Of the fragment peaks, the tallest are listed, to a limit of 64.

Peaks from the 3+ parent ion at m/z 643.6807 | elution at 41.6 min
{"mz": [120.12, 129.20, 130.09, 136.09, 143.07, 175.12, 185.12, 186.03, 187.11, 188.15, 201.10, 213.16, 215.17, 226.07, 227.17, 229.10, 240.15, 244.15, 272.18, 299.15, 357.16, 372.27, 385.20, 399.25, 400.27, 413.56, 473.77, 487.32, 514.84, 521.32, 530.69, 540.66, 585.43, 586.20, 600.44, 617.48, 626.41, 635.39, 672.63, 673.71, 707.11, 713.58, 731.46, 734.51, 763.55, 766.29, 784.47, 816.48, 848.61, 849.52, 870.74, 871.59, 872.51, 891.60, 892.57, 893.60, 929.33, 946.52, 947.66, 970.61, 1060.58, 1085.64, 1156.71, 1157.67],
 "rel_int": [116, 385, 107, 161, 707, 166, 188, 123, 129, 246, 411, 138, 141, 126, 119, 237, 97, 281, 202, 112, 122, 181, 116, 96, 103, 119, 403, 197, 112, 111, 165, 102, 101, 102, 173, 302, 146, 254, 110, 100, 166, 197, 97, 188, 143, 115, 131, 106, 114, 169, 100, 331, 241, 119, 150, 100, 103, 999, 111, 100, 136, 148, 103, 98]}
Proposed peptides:
#1 [Carbamidomethyl]-LQTGQSTADVSALLDKPK 0.75
Precursor neutral mass: 1928.020 Da
Fragment assignments: y3 +KPK 372.27; y4 +D 487.32; y5 +L 600.44; y6 +L 713.58; y7 +A 784.47; y8 +S 871.59; y9 +V 970.61; y10 +D 1085.64; y11 +A 1156.71; b2 +[Carbamidomethyl]-LQ 299.15; b3 +T 400.27; b5 +GQ 585.43; y1-H2O 129.20; a1 143.07; y2 or y4++ 244.15

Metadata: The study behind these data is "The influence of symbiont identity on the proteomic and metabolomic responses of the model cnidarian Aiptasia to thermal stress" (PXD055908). Organism of origin: Exaiptasia diaphana. Conditions of this sample: material: host tissue fraction (symbionts removed). Protease for the digest: trypsin. Acquisition details: instrument Orbitrap Fusion Lumos, fragmentation HCD. Fragment masses are of low resolution, good to about 0.5 m/z.